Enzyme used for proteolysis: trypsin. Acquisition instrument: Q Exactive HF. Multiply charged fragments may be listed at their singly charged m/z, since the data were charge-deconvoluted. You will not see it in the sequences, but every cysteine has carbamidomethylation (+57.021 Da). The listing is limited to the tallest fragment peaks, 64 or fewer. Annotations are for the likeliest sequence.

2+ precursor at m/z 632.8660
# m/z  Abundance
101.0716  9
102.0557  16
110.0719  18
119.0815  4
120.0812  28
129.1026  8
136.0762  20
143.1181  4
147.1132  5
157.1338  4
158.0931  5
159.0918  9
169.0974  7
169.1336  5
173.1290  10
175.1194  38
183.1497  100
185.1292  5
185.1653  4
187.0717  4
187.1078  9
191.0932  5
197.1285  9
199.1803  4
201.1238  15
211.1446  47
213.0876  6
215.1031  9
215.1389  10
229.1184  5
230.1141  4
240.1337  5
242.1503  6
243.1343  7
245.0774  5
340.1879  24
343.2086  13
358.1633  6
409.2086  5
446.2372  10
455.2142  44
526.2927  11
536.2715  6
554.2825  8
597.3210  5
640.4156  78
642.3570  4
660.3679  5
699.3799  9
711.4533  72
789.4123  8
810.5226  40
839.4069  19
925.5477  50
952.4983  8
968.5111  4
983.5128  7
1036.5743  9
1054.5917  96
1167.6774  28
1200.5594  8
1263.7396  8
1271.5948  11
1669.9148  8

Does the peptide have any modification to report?
The answer is no.

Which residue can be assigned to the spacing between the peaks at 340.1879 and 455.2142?
It works out to 115.0263, which fits aspartate (D) (residue mass 115.0269).

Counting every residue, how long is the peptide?
It contains 12 residues.

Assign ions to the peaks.
* 175.1194 = y1 +R
* 640.4156 = y6
* 711.4533 = y7 +A
* 810.5226 = y8 +V
* 925.5477 = y9 +D
* 1054.5917 = y10 +E
* 1167.6774 = y11 +L
* 211.1446 = b2 +PL
* 340.1879 = b3 +E
* 455.2142 = b4 +D
* 554.2825 = b5 +V
* 158.0931 = y1-NH3
* 1036.5743 = y10-H2O
* 536.2715 = b5-H2O
* 183.1497 = a2
* 157.1338 = int. AL-CO
* 169.0974 = int. AP
* 185.1292 = int. AL
* 187.1078 = int. DV-CO
* 215.1031 = int. DV
* 215.1389 = int. LE-CO
* 240.1337 = int. APA
* 243.1343 = int. LE
* 245.0774 = int. ED
* 358.1633 = int. LED
* 102.0557 = imm(E)

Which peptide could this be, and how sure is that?
PLEDVAPAALLR, 0.99

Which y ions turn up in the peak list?
y1, y6, y7, y8, y9, y10 and y11.